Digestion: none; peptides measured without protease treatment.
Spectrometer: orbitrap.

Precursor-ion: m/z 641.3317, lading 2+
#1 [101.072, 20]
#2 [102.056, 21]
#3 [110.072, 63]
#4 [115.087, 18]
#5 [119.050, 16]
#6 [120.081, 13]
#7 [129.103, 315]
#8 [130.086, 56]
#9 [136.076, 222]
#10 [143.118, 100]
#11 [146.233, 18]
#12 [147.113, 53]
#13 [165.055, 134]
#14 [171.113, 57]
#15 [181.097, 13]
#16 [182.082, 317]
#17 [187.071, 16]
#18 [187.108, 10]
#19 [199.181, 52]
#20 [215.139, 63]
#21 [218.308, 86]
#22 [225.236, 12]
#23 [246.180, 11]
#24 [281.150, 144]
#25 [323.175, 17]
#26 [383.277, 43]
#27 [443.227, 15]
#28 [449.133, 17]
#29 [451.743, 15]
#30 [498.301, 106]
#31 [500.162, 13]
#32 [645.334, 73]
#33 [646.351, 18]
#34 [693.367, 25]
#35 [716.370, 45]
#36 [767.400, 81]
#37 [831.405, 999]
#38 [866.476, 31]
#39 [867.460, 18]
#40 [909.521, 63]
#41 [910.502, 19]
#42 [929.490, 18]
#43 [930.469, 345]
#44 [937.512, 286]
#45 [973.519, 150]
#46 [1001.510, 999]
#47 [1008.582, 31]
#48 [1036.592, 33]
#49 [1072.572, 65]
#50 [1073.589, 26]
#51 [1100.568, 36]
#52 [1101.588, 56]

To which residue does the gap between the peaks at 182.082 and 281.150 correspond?
The residue matching the gap of 99.068 is valine (V), residue mass 99.068.

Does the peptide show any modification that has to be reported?
Yes. The peptide carries the following: oxidation on M5.

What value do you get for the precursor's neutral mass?
The m/z less the proton mass (1.00728), all multiplied by 2, is 1280.649 Da.

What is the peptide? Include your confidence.
RLLDM[Oxidation]ADVAVY
P(correct): 99%

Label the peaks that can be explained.
831.405 b7; 1001.510 b9; 930.469 b8; 182.082 y1; 937.512 b9-CH4SO; 136.076 immonium Y; 973.519 a9; 281.150 y2; 498.301 b4; 143.118 internal-VA-CO; 767.400 b7-CH4SO; 645.334 b5; 171.113 internal-VA; 716.370 b6; 383.277 b3; 1100.568 b10; 866.476 b8-CH4SO; 449.133 internal-DM[Oxidation]AD; 323.175 b5^2; 187.071 internal-AD

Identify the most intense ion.
For m/z 831.405, the assignment is b7: the first 7 residues (RLLDMAD), charge 1+.